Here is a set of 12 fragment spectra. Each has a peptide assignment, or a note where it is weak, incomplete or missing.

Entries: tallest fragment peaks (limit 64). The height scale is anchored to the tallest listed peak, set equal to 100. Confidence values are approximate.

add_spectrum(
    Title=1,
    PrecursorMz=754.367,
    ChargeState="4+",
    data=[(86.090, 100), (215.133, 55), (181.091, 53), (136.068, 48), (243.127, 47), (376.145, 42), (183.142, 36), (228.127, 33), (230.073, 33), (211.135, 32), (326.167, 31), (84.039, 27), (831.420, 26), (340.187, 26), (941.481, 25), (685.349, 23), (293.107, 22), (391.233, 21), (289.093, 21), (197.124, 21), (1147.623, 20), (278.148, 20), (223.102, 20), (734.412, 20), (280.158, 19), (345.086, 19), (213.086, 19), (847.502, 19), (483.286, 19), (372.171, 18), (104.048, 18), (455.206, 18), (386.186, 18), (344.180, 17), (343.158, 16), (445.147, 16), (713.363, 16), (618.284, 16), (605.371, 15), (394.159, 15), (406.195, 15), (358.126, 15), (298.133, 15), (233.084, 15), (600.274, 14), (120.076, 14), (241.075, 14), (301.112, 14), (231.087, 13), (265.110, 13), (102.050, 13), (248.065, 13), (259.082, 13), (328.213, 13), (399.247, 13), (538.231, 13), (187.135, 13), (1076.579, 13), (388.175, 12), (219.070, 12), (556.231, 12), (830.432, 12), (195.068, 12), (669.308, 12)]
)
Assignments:
y3 +IMK	391.23
y5 +TI	605.37
y6 +E	734.41
y7 +L	847.50
y9 +N[+0.9840]N	1076.58
y10 +A	1147.62
b3 +EIY	406.20
b5-H2O	618.28
Best candidate: EIYETLEEIADSC[+57.0215]QSVAN[+0.9840]NLETIIMK, tentative; alternatively EIYETLEEIADSC[+57.0215]QSVANN[+0.9840]LETIIMK, tentative
Source protein: UPF0111 protein YkaA (ykaA, O34454); Location: 178-203

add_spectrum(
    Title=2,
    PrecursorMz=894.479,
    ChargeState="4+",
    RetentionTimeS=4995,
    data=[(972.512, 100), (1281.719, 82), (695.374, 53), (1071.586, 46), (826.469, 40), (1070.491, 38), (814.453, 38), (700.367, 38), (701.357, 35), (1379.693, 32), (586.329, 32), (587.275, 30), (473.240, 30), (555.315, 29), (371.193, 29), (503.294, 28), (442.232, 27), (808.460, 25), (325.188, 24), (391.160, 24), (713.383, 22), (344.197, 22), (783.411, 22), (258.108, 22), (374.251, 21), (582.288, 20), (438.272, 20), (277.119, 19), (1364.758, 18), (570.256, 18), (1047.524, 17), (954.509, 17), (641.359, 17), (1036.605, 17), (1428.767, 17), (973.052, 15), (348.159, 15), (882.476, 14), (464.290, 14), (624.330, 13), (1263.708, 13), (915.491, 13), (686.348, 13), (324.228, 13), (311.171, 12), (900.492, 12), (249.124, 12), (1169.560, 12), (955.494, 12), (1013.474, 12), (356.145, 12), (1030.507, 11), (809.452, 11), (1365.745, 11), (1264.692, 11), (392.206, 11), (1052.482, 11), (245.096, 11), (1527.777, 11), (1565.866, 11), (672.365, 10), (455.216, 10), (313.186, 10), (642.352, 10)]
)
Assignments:
y3 +RAK	374.25
y4 +E	503.29
y8	1013.47
y9 +G	1070.49
y10 +V	1169.56
y12 +PL	1379.69
b5	555.32
b8 +LSA	826.47
b10 +PL	1036.61
y5-H3PO4	586.33
y6-H3PO4	701.36
y8-H3PO4	915.49
y9-H3PO4	972.51
y9-H2O	1052.48
y10-H3PO4	1071.59
y12-H3PO4	1281.72
y12-H3PO4++	641.36
y13-H3PO4	1428.77
b8-H2O	808.46
int(M[+15.9949]P)	245.10
int(FE-CO)	249.12
int(QE)	258.11
int(FE)	277.12
int(ALQ)	313.19
int(PLI)	324.23
int(PVF)	344.20
int(TVM[+15.9949])	348.16
int(LQE)	371.19
int(FEN)	391.16
int(ALQE)	442.23
int(PVFE)	473.24
int(PVFENI)	700.37
Best candidate: IALQELSAPLIPVFENITVM[+15.9949]PLVGTIDT[+79.9663]ERAK, fairly confident
Calculated mass: 3573.8769 Da; Source protein: RsbT co-antagonist protein RsbRA (rsbRA, P42409); Location: 144-175

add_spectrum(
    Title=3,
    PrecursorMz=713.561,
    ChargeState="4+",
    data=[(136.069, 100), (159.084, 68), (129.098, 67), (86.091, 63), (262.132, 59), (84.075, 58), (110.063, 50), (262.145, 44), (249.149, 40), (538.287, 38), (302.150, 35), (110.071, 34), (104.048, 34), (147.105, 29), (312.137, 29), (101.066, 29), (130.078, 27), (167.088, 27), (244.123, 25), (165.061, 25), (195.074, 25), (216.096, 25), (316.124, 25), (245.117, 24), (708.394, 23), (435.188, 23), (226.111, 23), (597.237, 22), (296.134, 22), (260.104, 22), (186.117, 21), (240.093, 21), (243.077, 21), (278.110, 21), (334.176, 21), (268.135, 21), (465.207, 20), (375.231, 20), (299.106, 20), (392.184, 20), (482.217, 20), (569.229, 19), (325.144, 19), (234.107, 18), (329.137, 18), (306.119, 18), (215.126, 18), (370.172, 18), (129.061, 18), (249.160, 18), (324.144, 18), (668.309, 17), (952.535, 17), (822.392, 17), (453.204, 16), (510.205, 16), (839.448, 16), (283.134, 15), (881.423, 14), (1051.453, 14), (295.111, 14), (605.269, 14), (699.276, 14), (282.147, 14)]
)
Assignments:
y2 +DK	262.15
y3 +I	375.23
y7	839.45
y8 +I	952.54
y2-NH3	245.12
immonium H	110.07
Best candidate: MQEASNGKDT[+79.9663]M[+15.9949]TGHWEIMGLYIDK, doubtful; alternatively MQEAS[+79.9663]NGKDTM[+15.9949]TGHWEIMGLYIDK, doubtful; alternatively MQEASNGKDTM[+15.9949]T[+79.9663]GHWEIMGLYIDK, doubtful; alternatively M[+15.9949]QEASNGKDT[+79.9663]MTGHWEIMGLYIDK, doubtful

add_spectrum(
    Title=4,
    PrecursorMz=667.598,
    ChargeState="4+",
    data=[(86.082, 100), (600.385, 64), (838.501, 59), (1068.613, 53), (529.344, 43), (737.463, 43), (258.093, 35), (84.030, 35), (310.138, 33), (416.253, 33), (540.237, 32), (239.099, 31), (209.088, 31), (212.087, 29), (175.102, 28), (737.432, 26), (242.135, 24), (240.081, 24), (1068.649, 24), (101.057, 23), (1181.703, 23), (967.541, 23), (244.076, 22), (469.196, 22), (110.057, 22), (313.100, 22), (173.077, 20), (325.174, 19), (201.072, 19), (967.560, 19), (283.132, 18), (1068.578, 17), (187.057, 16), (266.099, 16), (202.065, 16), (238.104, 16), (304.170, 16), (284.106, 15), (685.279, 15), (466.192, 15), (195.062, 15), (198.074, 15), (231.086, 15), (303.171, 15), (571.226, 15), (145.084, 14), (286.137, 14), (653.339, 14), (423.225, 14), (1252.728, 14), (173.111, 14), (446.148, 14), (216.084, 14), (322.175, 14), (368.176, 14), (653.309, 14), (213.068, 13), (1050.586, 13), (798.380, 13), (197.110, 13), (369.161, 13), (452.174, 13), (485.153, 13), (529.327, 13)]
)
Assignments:
y3 +LQR	416.25
y4 +I	529.34
y5 +A	600.39
y6 +H	737.43
y7 +T	838.50
y8 +E	967.54
y9 +T	1068.58
b4	446.15
y9-H2O	1050.59
b5-H2O	485.15
b7-H2O	685.28
int(DGI)	286.14
Best candidate: N[+0.9840]SQDGISLIQTAEGALTETHAILQR, leaning; alternatively NSQDGISLIQTAEGALTETHAILQR isolated at M+1, doubtful; alternatively NSQ[+0.9840]DGISLIQTAEGALTETHAILQR, doubtful
Source protein: Flagellin (hag, P02968); Location: 65-89

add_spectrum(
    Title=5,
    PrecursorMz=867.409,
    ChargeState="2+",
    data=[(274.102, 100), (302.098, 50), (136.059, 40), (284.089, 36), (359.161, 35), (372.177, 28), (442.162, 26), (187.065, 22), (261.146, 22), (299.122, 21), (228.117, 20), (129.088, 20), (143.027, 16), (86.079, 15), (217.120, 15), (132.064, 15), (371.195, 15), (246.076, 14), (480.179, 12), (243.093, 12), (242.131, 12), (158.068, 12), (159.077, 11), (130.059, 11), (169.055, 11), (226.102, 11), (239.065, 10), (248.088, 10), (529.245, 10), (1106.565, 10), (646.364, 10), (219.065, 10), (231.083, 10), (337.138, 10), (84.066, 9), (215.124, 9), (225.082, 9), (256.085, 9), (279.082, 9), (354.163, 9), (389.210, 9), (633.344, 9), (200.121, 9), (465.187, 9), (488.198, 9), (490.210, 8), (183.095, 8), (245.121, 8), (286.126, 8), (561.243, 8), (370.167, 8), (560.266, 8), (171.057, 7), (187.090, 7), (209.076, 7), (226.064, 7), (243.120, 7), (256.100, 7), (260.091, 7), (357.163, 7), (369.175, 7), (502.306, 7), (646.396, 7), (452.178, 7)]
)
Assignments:
y3 +QNK	389.21
y4 +L	502.31
y5 +M	633.34
Best candidate: DWYYDMLNMLQNK, doubtful; alternatively DWYYVM[+15.9949]LNMLQNK, doubtful

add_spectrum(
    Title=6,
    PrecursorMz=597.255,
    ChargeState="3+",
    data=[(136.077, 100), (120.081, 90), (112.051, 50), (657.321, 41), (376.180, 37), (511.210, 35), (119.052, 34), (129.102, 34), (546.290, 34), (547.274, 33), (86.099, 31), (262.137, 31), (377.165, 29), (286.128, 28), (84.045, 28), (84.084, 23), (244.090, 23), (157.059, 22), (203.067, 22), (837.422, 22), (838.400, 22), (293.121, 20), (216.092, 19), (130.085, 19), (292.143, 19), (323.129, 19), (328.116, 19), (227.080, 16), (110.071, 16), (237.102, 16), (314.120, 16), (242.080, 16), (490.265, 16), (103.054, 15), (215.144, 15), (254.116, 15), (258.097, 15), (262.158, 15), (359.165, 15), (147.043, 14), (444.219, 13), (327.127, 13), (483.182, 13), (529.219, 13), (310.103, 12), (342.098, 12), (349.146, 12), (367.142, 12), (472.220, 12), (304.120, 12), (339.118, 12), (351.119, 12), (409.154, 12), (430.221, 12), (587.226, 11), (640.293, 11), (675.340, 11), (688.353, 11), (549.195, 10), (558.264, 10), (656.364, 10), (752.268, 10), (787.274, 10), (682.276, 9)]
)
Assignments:
y2 +DK	262.14
y3 +N[+0.9840]	377.17
y5 +GL	547.27
y6 +Q	675.34
y7 +Y	838.40
b2 +SD	203.07
y1-H2O	129.10
y1-NH3	130.09
y6-H2O	657.32
b8-H2O	787.27
immonium Q-NH3	84.05
immonium L/I	86.10
immonium F	120.08
immonium Y	136.08
Best candidate: SDQDTGNSFYQGLN[+0.9840]DK, tentative; alternatively SDQDTGNSFYQ[+0.9840]GLNDK, doubtful

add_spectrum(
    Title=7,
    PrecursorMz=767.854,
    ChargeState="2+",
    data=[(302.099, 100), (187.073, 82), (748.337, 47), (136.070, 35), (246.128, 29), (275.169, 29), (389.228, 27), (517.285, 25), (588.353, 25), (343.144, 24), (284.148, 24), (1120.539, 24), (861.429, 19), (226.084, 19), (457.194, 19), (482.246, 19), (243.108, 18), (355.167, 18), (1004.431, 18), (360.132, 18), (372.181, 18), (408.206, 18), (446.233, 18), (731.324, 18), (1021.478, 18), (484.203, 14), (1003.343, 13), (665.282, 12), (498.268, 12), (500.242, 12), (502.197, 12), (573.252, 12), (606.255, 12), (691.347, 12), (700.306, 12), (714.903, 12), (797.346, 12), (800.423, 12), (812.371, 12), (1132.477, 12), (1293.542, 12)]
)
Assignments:
y2 +QK	275.17
y7	748.34
y8 +I	861.43
y10 +VC[+57.0215]	1120.54
b2 +DA	187.07
b3 +D	302.10
y3-NH3	372.18
y5-NH3	500.24
y7-NH3	731.32
y9-NH3	1004.43
int(NQ)	243.11
int(C[+57.0215]AGA)	360.13
Best candidate: DADIVC[+57.0215]IC[+57.0215]AGANQK, leaning

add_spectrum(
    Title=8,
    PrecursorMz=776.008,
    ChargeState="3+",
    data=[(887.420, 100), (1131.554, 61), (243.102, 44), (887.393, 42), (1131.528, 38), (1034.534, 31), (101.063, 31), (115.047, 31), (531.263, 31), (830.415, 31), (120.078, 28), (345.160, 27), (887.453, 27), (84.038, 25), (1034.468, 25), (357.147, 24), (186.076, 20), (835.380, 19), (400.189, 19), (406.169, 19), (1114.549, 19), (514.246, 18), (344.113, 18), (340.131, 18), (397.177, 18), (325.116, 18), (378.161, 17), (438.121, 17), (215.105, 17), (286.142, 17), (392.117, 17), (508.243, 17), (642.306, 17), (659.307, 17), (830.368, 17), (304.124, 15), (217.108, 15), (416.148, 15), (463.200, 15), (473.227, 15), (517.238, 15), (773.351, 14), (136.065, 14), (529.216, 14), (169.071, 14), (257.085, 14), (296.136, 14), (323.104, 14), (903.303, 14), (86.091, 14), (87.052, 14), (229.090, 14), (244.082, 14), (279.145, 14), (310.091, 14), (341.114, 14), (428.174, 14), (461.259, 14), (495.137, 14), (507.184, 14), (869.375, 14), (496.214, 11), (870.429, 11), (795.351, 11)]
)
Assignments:
y4	531.26
y6 +NQ	773.35
y8 +GG	887.42
y9 +F	1034.47
y10 +P	1131.53
y15++	830.37
y17++ +GG	887.39
b4	406.17
y3-NH3	400.19
y4-NH3	514.25
y5-NH3	642.31
immonium F	120.08
Best candidate: GGQYFGGGQNDNPFGGNQNNQR, fairly confident
Calculated mass: 2324.9907 Da; Source protein: Single-stranded DNA-binding protein A (ssbA, P37455); Location: 123-144

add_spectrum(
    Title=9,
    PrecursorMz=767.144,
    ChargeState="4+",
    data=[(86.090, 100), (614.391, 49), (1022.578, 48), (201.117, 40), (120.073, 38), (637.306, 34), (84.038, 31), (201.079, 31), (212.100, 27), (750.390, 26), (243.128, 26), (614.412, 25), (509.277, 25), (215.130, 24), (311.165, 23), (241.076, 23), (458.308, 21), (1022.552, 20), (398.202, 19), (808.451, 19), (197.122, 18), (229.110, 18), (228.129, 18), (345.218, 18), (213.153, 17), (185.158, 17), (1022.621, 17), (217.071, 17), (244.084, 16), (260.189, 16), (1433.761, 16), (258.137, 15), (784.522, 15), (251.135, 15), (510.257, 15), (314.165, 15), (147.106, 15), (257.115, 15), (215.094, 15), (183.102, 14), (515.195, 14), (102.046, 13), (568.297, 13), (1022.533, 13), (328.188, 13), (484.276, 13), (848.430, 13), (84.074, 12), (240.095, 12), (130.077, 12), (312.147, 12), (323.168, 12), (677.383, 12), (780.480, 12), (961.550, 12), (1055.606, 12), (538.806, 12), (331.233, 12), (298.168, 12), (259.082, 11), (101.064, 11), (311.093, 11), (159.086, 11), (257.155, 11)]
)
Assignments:
y3 +LGR	345.22
y4 +I	458.31
y6 +GV	614.39
b5	637.31
b6 +I	750.39
b9++ +VLN	538.81
b12 +LED	1433.76
Best candidate: DDIRHIVLNLEDLS[+79.9663]FMDSSGLGVILGR isolated at M+1, tentative; alternatively DDIRHIVLNLEDLSFMDS[+79.9663]SGLGVILGR isolated at M+1, doubtful; alternatively DDIRHIVLNLEDLSFMDSS[+79.9663]GLGVILGR isolated at M+1, doubtful

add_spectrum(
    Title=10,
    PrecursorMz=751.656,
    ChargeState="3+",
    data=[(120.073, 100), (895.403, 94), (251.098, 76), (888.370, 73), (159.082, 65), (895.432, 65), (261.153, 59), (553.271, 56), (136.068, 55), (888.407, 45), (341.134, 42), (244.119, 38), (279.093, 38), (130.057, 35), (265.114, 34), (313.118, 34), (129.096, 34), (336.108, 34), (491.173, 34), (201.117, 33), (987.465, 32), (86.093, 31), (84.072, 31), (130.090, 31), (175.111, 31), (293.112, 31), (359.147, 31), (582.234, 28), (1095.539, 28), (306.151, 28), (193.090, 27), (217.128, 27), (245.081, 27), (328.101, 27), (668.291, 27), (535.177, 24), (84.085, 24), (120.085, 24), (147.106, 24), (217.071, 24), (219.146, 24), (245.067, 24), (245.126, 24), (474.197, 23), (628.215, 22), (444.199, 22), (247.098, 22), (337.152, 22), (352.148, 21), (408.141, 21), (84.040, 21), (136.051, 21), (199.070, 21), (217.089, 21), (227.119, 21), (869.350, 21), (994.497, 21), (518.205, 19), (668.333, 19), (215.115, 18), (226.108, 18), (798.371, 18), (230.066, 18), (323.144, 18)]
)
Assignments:
y2 +NK	261.15
y4 +YE	553.27
y5 +D	668.29
y7 +GY	888.37
Best candidate: DDKDGTEN[+0.9840]GWFVGYDYENK, doubtful; alternatively DDKDGTENGWFVGYDYENK isolated at M+1, doubtful

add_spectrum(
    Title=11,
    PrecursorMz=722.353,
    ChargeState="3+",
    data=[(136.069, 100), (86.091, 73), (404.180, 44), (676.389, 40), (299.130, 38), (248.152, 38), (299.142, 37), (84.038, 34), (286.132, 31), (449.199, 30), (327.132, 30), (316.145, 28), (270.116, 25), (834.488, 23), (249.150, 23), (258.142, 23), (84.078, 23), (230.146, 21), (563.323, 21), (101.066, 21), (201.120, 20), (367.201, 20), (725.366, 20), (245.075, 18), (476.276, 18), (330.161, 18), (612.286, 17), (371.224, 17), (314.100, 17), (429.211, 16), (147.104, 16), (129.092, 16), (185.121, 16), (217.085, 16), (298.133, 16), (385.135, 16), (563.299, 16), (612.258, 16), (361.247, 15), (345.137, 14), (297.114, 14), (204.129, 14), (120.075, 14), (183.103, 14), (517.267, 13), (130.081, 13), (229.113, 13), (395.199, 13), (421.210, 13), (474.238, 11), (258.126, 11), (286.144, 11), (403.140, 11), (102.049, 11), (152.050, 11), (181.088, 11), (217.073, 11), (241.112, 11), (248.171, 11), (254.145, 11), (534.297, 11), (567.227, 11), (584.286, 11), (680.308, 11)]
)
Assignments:
y3 +ITK	361.25
y4 +D	476.28
y5 +S	563.30
y6 +L	676.39
b3 +IN[+0.9840]G	286.14
b6 +IYY	725.37
y2-H2O	230.15
a2	201.12
a3	258.14
Best candidate: IN[+0.9840]GIYYYQADESALSDITK, tentative

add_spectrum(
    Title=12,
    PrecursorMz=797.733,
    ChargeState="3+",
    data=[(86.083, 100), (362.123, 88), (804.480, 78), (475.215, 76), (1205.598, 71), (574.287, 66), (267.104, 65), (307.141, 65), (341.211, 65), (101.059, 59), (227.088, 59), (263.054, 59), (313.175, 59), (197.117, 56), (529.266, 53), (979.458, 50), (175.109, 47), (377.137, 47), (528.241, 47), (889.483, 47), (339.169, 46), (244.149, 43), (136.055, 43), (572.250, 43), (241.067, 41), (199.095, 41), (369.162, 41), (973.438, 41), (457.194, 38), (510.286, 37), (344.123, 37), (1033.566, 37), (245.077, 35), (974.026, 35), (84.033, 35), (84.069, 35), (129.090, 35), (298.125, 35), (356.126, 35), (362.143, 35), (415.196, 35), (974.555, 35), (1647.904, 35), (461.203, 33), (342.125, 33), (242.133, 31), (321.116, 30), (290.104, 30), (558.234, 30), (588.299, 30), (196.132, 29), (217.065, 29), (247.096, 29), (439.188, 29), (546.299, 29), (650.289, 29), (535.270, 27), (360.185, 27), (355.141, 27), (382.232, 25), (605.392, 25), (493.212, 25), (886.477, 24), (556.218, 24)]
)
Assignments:
y2 +C[+57.0215]K	307.14
y5 +DEV	650.29
y8 +ETV	979.46
b3 +VDM[+15.9949]	362.14
b4 +V	461.20
b5 +L	574.29
b3-H2O	344.12
a5	546.30
Best candidate: VDM[+15.9949]VLIQQEIPEETVDEVC[+57.0215]K isolated at M+1, tentative

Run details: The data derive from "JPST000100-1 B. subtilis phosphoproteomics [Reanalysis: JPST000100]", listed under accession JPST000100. The biological source of the sample is Bacillus subtilis. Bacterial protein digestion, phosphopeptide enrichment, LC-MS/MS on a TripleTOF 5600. Proteins were subjected to digestion with trypsin. Measured on TripleTOF 5600.